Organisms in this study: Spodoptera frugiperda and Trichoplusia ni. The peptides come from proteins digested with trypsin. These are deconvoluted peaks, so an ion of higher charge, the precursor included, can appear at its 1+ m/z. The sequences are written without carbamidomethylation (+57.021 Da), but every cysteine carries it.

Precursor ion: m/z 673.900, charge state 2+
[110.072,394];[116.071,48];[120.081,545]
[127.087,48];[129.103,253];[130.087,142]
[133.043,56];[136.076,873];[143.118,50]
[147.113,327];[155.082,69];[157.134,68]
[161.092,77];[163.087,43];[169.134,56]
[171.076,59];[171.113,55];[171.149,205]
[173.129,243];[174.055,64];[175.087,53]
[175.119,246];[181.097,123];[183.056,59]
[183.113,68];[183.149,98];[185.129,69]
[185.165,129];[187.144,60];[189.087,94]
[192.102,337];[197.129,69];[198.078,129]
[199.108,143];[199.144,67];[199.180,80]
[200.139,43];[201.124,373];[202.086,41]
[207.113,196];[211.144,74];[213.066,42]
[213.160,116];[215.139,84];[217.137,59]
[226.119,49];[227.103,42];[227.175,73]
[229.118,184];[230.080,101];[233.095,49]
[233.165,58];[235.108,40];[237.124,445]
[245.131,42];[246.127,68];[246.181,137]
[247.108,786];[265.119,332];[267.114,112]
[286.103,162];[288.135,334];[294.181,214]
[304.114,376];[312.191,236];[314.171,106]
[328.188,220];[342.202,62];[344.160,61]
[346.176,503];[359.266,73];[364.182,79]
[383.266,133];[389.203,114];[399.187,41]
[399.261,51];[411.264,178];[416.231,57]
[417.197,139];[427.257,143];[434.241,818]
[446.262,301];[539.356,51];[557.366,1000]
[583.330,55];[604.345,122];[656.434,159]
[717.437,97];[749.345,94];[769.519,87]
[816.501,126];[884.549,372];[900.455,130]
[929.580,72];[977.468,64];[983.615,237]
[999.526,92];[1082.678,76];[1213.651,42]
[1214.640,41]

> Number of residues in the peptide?
Residue count: 12.

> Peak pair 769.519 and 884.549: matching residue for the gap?
That is a gap of 115.030, so it matches aspartate (D) (residue mass 115.027).

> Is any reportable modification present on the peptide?
No, there is none to report.

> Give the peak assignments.
y1 (147.113); y2 (246.181); y3 (359.266); y5 (557.366); y6 (656.434); y7 (769.519); y8 (884.549); y9 (983.615); y10 (1082.678); b2 (265.119); y1-H2O (129.103); y1-NH3 (130.087); y5-H2O (539.356); b2-H2O (247.108); b3-H2O (346.176); a2 (237.124); int PTI-H2O (294.181); int PTI (312.191); int VVD (314.171); int VDL (328.188); int LVPT (411.264); int VVDL (427.257); imm Y (136.076)

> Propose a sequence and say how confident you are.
{"YTVVDLVPTIVK": "99%"}

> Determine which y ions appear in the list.
y1, y2, y3, y5, y6, y7, y8, y9 and y10.

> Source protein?
SFRICE_013384 (SFRICE_013384, A0A2H1VTH8, Spodoptera frugiperda), residues 93 to 104 (shared; other genes: 1).